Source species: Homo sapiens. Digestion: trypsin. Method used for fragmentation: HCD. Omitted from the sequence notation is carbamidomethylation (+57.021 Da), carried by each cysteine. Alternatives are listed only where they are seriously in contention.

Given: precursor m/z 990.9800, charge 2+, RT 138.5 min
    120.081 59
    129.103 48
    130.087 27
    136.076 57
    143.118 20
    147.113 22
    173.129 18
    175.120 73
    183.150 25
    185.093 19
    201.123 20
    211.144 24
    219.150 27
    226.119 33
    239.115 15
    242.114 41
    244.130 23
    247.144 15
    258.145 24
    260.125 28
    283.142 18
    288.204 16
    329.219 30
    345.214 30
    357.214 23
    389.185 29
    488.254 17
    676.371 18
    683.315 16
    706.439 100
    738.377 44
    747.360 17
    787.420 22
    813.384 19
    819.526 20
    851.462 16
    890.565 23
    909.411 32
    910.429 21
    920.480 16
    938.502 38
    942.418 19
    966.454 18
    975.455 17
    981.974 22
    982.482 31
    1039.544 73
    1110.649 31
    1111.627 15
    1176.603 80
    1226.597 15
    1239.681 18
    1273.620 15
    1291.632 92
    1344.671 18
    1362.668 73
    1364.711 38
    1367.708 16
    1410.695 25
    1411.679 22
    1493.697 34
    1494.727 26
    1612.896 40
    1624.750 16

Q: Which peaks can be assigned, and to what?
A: y_1 (175.120), y_6 (738.377), y_7 (851.462), y_8 (938.502), y_9 (1039.544), y_10 (1176.603), y_11 (1291.632), y_12 (1362.668), y_13 (1493.697), y_13++ (747.360), y_14 (1624.750), b_3 (244.130), b_4 (357.214), b_5 (488.254), b_9 (942.418), y_8-H2O (920.480), y_11-H2O (1273.620), y_12-H2O (1344.671), b_3-H2O (226.119), a_4 (329.219), prec-H2O++ (981.974), internal-SI-CO (173.129), internal-SI (201.123), internal-HT (239.115), internal-SGL (258.145), internal-SGLM (389.185), imm(F) (120.081), prec-H2O++ 13C (982.482)

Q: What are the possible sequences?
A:
  VSGLMMAN[Deamidated]HTSISSLFER - 0.98

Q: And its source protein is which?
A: Tubulin gamma-1 chain (TUBG1, P23258), residues 373 to 390.

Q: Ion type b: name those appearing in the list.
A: b3, b4, b5 and b9.